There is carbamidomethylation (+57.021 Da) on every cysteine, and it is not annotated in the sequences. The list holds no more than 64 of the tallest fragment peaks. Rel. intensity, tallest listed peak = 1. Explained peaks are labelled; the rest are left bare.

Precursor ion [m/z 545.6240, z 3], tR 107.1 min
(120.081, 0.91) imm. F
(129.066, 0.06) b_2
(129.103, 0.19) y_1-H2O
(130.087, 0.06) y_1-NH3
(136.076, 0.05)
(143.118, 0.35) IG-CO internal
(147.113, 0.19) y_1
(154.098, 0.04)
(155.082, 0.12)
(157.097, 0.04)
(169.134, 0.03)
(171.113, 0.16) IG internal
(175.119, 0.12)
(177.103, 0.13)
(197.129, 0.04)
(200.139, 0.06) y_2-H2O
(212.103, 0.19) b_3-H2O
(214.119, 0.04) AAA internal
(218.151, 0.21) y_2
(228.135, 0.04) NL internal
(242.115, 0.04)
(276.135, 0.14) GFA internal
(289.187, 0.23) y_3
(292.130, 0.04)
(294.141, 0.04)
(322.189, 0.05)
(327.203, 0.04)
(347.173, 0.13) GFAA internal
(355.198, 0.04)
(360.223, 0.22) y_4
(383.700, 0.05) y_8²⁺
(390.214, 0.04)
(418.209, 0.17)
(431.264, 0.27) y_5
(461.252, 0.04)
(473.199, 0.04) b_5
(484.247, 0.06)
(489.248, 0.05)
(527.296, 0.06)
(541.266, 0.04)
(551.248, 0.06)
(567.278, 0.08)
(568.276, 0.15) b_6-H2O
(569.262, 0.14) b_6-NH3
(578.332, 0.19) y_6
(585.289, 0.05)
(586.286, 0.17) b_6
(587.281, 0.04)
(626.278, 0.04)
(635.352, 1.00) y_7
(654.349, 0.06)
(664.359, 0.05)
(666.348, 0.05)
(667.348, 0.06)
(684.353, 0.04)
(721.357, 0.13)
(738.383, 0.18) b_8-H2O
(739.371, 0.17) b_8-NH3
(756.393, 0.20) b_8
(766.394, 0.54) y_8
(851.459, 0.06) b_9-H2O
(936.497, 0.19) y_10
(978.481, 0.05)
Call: AGTENLIGIMGFAAAAK 99%
Intensity explained: 77%
Protein's organism: Paracoccus denitrificans
Measured neutral mass: 1633.850 Da
Order taken from the database: A1-G2, T3-N5

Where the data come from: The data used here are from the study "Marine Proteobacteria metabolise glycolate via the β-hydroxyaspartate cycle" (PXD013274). The sample was sourced from Paracoccus denitrificans PD1222. Experimental condition: strain: PD1222; material: cells; time: mid-exponential phase; extract: SDS lysate, tryptic peptides (SP3). The protease here was trypsin. MS/MS acquired on Q Exactive.